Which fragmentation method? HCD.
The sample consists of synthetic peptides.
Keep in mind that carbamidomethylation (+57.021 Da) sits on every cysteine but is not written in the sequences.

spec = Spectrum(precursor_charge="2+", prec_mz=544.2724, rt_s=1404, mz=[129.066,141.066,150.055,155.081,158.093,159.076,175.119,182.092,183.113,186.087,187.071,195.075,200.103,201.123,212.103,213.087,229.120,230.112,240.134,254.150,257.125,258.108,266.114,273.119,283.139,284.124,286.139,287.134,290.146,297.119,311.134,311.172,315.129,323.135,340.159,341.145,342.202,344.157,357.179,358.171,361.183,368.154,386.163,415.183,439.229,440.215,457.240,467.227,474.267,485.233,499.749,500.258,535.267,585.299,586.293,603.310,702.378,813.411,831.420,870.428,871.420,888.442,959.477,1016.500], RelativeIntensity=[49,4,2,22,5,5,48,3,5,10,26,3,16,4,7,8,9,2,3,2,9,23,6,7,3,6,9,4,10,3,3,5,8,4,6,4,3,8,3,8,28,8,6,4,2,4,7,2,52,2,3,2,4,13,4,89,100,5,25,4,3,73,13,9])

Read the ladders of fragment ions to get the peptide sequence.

Precursor m/z 544.2724 at 2+ works out to 1086.530 Da neutral mass.

From the C-terminus, the y series, with water plus one proton (19.018) as its origin:
y1 175.119: +156.101 = R
y2 290.146: +115.027 = D
y3 361.183: +71.037 = A
y4 474.267: +113.084 = L/I
y5 603.310: +129.043 = E
y6 702.378: +99.068 = V
y7 831.420: +129.042 = E
y8 888.442: +57.022 = G
y9 959.477: +71.035 = A
y10 1016.500: +57.023 = G
Mass difference, last y ion to MH+: 71.04 = A

b series, N-terminal end first, starting from the mass of a proton (1.007):
b? 129.066: +128.059 = perhaps Q, or A + G (order unknown)
b? 200.103: +71.037 = A
b? 257.125: +57.022 = G
b? 386.163: +129.038 = E
b? 485.233: +99.070 = V

This spectrum was matched to AGAGEVELADR, which has a computed mass of 1086.531 Da. Caveat: nothing in these steps tells L from I.

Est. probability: 99%
Fragment ions: 129.07 (b2); 158.09 (y1-NH3); 159.08 (int GE-CO); 175.12 (y1); 182.09 (b3-H2O); 186.09 (int GAG); 187.07 (int GE); 200.10 (b3); 201.12 (int EV-CO); 229.12 (int EV); 257.13 (b4); 258.11 (int AGE); 273.12 (y2-NH3); 286.14 (int GEV); 290.15 (y2); 315.13 (int GAGE); 342.20 (int VEL); 344.16 (y3-NH3); 357.18 (int AGEV); 358.17 (a5); 361.18 (y3); 368.15 (b5-H2O); 386.16 (b5); 415.18 (int GEVE); 457.24 (y4-NH3); 467.23 (b6-H2O); 474.27 (y4); 485.23 (b6); 499.75 (y10-H2O^2); 535.27 (p-H2O^2); 585.30 (y5-H2O); 603.31 (y5); 702.38 (y6); 813.41 (y7-H2O); 831.42 (y7); 870.43 (y8-H2O); 871.42 (y8-NH3); 888.44 (y8); 959.48 (y9); 1016.50 (y10)